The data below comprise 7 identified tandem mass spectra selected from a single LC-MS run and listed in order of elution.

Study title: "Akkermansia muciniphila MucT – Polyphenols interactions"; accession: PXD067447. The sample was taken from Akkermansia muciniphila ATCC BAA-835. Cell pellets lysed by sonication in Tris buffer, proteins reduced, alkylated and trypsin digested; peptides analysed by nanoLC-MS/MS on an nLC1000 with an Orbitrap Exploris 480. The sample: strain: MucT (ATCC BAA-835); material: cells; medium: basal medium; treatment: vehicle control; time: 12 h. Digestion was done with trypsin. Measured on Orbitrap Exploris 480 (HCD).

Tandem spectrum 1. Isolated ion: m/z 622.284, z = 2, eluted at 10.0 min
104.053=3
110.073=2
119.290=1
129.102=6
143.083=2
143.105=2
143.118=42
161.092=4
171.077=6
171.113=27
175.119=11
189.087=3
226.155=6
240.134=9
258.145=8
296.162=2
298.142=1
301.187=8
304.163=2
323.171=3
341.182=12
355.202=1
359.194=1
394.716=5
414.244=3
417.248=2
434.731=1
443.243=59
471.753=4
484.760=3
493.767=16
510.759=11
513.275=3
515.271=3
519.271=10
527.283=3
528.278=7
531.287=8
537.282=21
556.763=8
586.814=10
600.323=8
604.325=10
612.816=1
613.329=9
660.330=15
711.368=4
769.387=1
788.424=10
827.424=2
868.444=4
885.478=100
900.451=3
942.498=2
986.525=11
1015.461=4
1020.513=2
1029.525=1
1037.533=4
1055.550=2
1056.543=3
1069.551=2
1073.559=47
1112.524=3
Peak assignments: y3 = 301.19, y5 = 527.28, y9 = 900.45, y10 = 1015.46, y11 = 1112.52, y11(2+) = 556.76, y1-18 = 129.10, immonium M = 104.05
Proposed peptide: MPDGSTQPEPGK [high]
Modified residues: none; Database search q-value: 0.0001; Observed mass: 1242.553 Da; Stretches of unproven order: G4-Q7, P8-E9, P10-K12
Apparently also in the isolation window: AVSTPKENIER (2+), giving b2 = 171.11, y1 = 175.12, b3 = 258.15, y2 = 304.16, b4 = 359.19, y3 = 417.25, y4 = 531.29, y5 = 660.33, y6 = 788.42, b8 = 827.42, y7 = 885.48, y8 = 986.53, b10 = 1069.55, y9 = 1073.56

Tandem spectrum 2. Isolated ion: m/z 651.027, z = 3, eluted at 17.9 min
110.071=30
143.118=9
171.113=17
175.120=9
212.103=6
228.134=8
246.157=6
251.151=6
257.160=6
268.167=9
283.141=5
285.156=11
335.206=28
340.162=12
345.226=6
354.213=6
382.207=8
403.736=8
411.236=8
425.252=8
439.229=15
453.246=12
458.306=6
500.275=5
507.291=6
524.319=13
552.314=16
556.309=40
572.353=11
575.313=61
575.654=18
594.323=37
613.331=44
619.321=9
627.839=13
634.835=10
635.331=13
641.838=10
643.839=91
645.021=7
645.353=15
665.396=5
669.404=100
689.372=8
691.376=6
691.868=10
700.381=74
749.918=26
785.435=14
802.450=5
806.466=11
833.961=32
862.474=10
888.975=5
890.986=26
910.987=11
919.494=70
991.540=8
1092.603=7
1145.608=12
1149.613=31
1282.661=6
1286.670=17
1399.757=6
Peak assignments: y1 = 175.12, y2 = 246.16, y3 = 345.23, y4 = 458.31, y5 = 572.35, y6 = 669.40, y6(2+) = 335.21, y7 = 806.47, y7(2+) = 403.74, y9 = 991.54, y10 = 1092.60, y11 = 1149.61, y11(2+) = 575.31, y12 = 1286.67, y12(2+) = 643.84, y13 = 1399.76, y13(2+) = 700.38, y14(2+) = 749.92, y15(2+) = 785.44, y16(2+) = 833.96, y17(2+) = 862.47, y18(2+) = 890.99, y18(3+) = 594.32, y19(2+) = 919.49, y19(3+) = 613.33, b2 = 171.11, b3 = 228.13, b4 = 285.16, b5 = 382.21, b6 = 453.25, b7 = 552.31, b8 = 665.40, b9 = 802.45, b13 = 1145.61, b14 = 1282.66, b14(2+) = 641.84, b19(2+) = 888.98, y12-18(2+) = 634.84, y12-17(2+) = 635.33, y13-18(2+) = 691.38, y13-17(2+) = 691.87, y19-17(2+) = 910.99, a2 = 143.12, a4 = 257.16, a5 = 354.21, a6 = 425.25, a7 = 524.32, p-18(3+) = 645.02, p-17(3+) = 645.35, int(PN) = 212.10, int(IH) = 251.15, int(PAV) = 268.17, int(GGPA) = 283.14, immonium H = 110.07
Proposed peptide: LGGGPAVIHGTANHPNLVAR [very high]
Modified residues: none; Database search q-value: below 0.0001; Observed mass: 1950.059 Da; Stretches of unproven order: A12-N13

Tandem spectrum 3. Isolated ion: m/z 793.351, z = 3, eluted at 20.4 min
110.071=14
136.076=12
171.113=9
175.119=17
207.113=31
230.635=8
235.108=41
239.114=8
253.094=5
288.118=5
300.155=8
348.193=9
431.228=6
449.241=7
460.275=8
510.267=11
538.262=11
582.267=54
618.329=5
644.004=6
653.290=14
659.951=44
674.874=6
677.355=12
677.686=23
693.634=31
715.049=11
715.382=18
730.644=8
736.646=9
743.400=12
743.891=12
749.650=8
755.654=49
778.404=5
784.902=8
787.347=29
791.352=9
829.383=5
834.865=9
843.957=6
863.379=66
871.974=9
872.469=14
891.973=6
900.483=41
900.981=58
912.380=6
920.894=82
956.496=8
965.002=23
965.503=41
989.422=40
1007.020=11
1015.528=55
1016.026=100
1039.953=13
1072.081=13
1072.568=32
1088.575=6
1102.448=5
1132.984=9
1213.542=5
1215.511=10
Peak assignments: y1 = 175.12, y3(2+) = 230.64, y8(2+) = 582.27, y12(2+) = 791.35, y13(2+) = 834.87, y14(2+) = 863.38, y15(2+) = 920.89, y16(2+) = 989.42, y17(2+) = 1039.95, y17(3+) = 693.63, y18(3+) = 736.65, y19(2+) = 1132.98, y19(3+) = 755.65, b2 = 171.11, b3 = 300.16, b5 = 538.26, b6 = 653.29, b12 = 1215.51, y6-17 = 829.38, y15-17(2+) = 912.38, a5 = 510.27, p-18(3+) = 787.35, int(GET) = 288.12, immonium H = 110.07
Proposed peptide: IGETHDGSTTTDWMEQERER [very high]
Modified residues: none; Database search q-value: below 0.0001; Observed mass: 2377.031 Da; Stretches of unproven order: T9-D12, W13-E17, R18-E19

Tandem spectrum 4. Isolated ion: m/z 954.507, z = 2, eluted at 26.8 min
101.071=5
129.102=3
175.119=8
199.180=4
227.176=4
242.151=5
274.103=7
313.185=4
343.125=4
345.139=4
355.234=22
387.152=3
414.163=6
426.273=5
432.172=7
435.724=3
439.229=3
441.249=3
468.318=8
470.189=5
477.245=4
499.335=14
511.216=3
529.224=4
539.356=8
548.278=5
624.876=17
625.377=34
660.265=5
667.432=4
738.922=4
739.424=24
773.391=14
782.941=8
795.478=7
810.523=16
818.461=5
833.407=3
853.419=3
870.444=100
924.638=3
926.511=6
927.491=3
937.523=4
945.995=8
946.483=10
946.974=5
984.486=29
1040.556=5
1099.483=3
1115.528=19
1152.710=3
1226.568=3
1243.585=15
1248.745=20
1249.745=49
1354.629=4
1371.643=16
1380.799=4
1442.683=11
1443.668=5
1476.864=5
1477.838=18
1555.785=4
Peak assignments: y1 = 175.12, y4 = 499.34, y7 = 810.52, y12 = 1248.75, y12(2+) = 624.88, y14(2+) = 738.92, b3 = 274.10, b4 = 345.14, b5 = 432.17, b6 = 529.22, b7 = 660.27, b5-18 = 414.16, b6-18 = 511.22, p-17(2+) = 946.00
Proposed peptide: ASDASPMPGGNLPTLPVKR [high]
Modified residues: none; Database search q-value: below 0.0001; Observed mass: 1906.999 Da; Stretches of unproven order: A1-D3, P8-L12, P13-L15, P16-K18

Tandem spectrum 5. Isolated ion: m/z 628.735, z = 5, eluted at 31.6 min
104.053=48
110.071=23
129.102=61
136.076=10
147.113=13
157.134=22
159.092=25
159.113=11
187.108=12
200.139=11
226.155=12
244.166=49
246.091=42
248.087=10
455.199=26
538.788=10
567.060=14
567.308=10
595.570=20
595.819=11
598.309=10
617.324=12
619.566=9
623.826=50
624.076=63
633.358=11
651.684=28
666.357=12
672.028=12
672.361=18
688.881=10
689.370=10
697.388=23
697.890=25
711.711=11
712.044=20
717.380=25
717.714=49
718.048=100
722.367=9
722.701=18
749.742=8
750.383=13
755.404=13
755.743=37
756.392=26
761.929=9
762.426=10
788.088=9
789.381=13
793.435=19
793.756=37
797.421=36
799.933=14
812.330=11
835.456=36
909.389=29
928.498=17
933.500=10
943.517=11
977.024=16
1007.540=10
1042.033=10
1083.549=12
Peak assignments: y1 = 147.11, y13(2+) = 799.93, y14(2+) = 835.46, y15(2+) = 928.50, y16(2+) = 977.02, y16(3+) = 651.68, b2 = 187.11, y1-18 = 129.10, b19-17(2+) = 1083.55, a2 = 159.11, immonium M = 104.05, immonium H = 110.07, immonium Y = 136.08, immonium W = 159.09
Proposed peptide: VSLGLKQMTDNPWADIERKYPINSHVK [high]
Modified residues: none; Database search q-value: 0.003; Observed mass: 3138.639 Da; Stretches of unproven order: V1-S2, L3-N11, D15-V26

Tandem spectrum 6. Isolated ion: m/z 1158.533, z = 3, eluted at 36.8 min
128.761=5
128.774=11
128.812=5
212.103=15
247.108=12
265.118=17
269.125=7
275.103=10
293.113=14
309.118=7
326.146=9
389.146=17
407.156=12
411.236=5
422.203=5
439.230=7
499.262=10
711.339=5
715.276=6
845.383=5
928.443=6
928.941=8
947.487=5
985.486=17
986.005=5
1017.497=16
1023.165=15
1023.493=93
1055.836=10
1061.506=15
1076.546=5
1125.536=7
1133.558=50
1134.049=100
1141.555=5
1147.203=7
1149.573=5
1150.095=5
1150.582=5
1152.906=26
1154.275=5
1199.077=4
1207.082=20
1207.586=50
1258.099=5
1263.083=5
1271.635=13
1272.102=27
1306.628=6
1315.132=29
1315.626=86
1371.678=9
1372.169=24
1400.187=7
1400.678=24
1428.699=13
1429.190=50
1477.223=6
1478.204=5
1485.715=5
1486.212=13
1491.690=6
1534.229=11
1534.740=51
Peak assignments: y14(2+) = 928.44, y18(2+) = 1133.56, y19(2+) = 1207.08, y20(2+) = 1271.64, y21(2+) = 1315.13, y22(2+) = 1371.68, y23(2+) = 1400.19, y24(2+) = 1428.70, y25(2+) = 1485.72, y26(2+) = 1534.23, y26(3+) = 1023.17, b2 = 293.11, b3 = 407.16, b8 = 845.38, y20-17(2+) = 1263.08, y21-17(2+) = 1306.63, y25-17(2+) = 1477.22, b2-18 = 275.10, b3-18 = 389.15, b7-17 = 715.28, a2 = 265.12, int(PNG) = 269.13, int(NPN) = 326.15, int(PNGGL) = 439.23, y14(2+) M+1 = 928.94, y19(2+) M+1 = 1207.59, y21(2+) M+1 = 1315.63, y22(2+) M+1 = 1372.17, y23(2+) M+1 = 1400.68, y25(2+) M+1 = 1486.21
Proposed peptide: EYNPNGGLSEFPAELSFQSYYKYSRQQRD [high]
Modified residues: none; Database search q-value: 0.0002; Observed mass: 3472.577 Da; Stretches of unproven order: E1-Y2, P12-L15, S16-D29

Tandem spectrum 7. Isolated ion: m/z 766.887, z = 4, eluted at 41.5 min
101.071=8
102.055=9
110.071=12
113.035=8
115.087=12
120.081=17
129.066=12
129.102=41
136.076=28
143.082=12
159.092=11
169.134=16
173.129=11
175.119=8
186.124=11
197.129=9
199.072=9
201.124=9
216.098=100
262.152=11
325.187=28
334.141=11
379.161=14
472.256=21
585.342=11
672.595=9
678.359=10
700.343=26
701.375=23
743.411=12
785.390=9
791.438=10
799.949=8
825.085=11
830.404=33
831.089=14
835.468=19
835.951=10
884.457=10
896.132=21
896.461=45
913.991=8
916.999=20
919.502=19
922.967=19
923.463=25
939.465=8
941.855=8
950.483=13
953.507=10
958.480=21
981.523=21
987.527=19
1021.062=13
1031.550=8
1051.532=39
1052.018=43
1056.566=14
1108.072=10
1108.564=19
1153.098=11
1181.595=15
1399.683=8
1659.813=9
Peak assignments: y1 = 175.12, y5 = 678.36, y6 = 791.44, y8 = 919.50, y9 = 1056.57, y12 = 1399.68, y12(2+) = 700.34, y14 = 1659.81, y14(2+) = 830.40, y16(2+) = 922.97, y17(2+) = 958.48, y18(2+) = 1051.53, y19(2+) = 1108.07, y20(2+) = 1181.60, y23(3+) = 896.13, y24(3+) = 950.48, b2 = 216.10, b3 = 379.16, b2-17 = 199.07, int(AG) = 129.07, int(PV-28) = 169.13, int(GK) = 186.12, int(PV) = 197.13, int(PVQ) = 325.19, int(PVQF) = 472.26, int(PVQFI) = 585.34, immonium Q = 101.07, immonium E = 102.06, immonium H = 110.07, immonium F = 120.08, immonium Y = 136.08, immonium W = 159.09, y23(3+) M+1 = 896.46, y16(2+) M+1 = 923.46
Proposed peptide: TNYPVQFIWAGKPYPMDHGAIEIFNR [very high]
Modified residues: none; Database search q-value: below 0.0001; Observed mass: 3063.519 Da; Stretches of unproven order: T1-N2, P4-Q6, G11-K12, P13-Y14, P15-D17, G19-A20, E22-N25